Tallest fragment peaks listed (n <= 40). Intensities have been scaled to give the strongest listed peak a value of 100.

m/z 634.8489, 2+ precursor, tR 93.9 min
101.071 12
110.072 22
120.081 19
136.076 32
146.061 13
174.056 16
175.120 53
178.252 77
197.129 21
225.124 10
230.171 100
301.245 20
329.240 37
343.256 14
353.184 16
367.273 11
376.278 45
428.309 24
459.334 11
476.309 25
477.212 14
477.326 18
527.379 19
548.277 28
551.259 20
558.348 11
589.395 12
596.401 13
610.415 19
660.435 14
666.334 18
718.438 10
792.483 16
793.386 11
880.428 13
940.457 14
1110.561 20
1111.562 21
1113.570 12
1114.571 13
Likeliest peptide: [TMT6plex]-VFLEGW[Trp->Kynurenin]ER (prob. 85%)
PTMs: a TMT 6/10/11-plex tag on the N-terminus and oxidation to kynurenine on W6
Theoretical neutral mass: 1267.6764 Da
Error: +5.4 ppm
Backbone bonds with an ion: 5 of 7
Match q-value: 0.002
Protein: Peptidase U32 (Dhaf_0229, B8G0M8)
Order not shown by the fragments: G5-E7
Fragment annotation: 230.171 [intact tag] | 175.120 [y1] | 329.240 [b1] | 476.309 [b2] | 551.259 [y4] | 301.245 [a1] | 120.081 [imm F] | 477.212 [y3-NH3] | 940.457 [y7] | 589.395 [b3] | 793.386 [y6] | 718.438 [b4]

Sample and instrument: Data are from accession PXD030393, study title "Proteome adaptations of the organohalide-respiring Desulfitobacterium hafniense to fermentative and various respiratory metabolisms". Species of origin: Desulfitobacterium hafniense DCB-2. Sample details: strain: DCB-2; material: cells; extract: OFF-Gel peptide fraction; fraction: 02. Digestion of the proteins employed trypsin. For these measurements the instrument was Orbitrap Fusion Lumos and fragmentation was done by HCD.